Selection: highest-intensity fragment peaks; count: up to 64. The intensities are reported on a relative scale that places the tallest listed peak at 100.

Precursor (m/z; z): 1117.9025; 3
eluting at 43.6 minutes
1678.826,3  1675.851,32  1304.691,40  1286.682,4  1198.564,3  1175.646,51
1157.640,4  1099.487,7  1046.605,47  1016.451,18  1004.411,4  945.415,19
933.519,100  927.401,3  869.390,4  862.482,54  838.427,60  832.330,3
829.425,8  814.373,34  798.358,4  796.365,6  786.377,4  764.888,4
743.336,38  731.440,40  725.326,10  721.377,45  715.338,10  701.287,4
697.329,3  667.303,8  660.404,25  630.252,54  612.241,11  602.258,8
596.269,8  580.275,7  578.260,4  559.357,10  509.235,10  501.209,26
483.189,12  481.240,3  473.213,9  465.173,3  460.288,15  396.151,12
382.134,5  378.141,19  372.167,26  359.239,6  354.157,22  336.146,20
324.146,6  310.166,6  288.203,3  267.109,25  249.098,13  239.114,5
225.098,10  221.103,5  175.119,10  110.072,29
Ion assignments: 175.119 y1; 288.203 y2; 359.239 y3; 460.288 y4; 559.357 y5; 660.404 y6; 731.440 y7; 862.482 y8; 933.519 y9; 1046.605 y10; 1175.646 y11; 1304.691 y12; 1157.640 y11-H2O; 1286.682 y12-H2O; 110.072 imm(H)
Sequences that fit:
#1 [+42.0106]-LKPNMVTPGHAC[+57.0215]PIKYTPEEIAMATVTALR - 90%
Elemental formula: C148H243N39O43S3
Error: -9.9 ppm
Intensity explained: 40%
From protein: Fructose-bisphosphate aldolase C (ALDOC, P09972)
Protein positions: 229-258
Taxon: Homo sapiens
Neutral mass: 3350.686 Da
Stretches of unproven order: L1-P18

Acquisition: The sample was taken from Homo sapiens. MS/MS fragmentation: HCD.